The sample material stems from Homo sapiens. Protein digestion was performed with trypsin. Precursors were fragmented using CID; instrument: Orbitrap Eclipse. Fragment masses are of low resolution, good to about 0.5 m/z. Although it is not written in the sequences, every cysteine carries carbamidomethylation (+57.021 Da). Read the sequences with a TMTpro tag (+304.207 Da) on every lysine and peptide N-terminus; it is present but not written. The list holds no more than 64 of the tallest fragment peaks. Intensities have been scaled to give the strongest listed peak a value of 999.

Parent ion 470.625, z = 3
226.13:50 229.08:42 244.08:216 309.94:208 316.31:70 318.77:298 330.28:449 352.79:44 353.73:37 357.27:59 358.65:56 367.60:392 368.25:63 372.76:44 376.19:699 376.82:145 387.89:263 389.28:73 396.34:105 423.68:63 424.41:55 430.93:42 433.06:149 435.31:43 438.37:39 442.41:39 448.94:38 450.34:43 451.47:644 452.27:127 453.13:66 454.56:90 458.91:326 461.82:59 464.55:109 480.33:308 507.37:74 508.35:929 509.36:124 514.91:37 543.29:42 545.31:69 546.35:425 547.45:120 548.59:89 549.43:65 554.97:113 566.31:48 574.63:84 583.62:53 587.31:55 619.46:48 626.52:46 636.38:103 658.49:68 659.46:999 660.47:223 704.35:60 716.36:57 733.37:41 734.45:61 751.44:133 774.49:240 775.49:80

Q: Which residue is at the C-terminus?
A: Lysine, K.

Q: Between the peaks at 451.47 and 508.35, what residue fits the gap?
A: The gap amounts to 56.88; the matching residue is glycine (G) at residue mass 57.02.

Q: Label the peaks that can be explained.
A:
- y3++, 318.77
- b3++, 330.28
- y4++, 376.19
- b4++, 387.89
- y5++, 433.06
- y1, 451.47
- b6++, 480.33
- y2, 508.35
- y2 iso1, 509.36
- b2, 546.35
- b2 iso1, 547.45
- y3, 636.38
- b3, 659.46
- b3 iso1, 660.47
- y4, 751.44
- b4, 774.49
- b4 iso1, 775.49

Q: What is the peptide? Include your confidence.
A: QLIDQGK (secure)

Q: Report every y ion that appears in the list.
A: y1, y2, y3, y4 and y5.

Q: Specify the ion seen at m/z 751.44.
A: The ion y4 accounts for m/z 751.44: the last 4 residues (DQGK), charge 1+.